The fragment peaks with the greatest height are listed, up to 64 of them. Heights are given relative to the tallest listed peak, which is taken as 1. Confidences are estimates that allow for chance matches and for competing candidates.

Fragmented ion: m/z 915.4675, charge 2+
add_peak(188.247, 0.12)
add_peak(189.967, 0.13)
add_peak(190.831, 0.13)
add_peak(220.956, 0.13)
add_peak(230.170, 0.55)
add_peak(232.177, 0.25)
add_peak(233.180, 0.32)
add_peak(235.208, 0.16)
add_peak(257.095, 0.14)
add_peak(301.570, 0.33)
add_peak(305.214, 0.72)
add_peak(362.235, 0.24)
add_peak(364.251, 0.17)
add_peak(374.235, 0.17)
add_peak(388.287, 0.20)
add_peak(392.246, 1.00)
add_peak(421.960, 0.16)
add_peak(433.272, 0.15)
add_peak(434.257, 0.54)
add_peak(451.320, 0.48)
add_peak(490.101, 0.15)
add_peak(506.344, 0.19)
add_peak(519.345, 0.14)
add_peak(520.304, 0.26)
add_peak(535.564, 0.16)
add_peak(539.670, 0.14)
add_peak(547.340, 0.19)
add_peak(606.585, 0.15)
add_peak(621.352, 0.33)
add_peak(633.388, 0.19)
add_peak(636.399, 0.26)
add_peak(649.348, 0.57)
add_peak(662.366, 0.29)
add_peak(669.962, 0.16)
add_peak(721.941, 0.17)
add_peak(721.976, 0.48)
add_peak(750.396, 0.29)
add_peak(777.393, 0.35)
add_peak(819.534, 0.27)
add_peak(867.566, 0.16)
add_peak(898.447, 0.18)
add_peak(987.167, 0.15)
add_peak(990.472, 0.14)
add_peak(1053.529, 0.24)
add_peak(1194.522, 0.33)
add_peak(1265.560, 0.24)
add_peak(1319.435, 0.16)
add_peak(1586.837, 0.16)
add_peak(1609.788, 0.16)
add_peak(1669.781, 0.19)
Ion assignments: 451.320 [y1] | 636.399 [y3] | 1053.529 [y6] | 434.257 [b1] | 547.340 [b2] | 662.366 [b3] | 777.393 [b4] | 1194.522 [b7] | 1265.560 [b8] | 519.345 [a2] | 305.214 [intact tag]
Possible sequences: {"[TMTpro]-ELDDC[Carbamidomethyl]EQANK[TMTpro]": "99%"}
Molecular formula: C63[13C]14H126N16[15N]4O28S
Mass error: +4.5 ppm
Residues the ladder does not order: C5-Q7

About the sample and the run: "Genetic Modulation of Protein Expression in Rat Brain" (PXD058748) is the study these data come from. The biological source of the sample is Rattus norvegicus. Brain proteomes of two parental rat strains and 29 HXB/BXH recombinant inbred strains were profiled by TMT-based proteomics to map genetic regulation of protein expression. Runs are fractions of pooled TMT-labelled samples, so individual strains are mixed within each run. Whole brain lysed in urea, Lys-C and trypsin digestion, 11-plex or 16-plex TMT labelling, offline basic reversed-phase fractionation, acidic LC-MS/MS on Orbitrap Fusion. Sample details: material: whole brain. Cleavage enzyme: trypsin. Instrument = Orbitrap Fusion; fragmentation = HCD.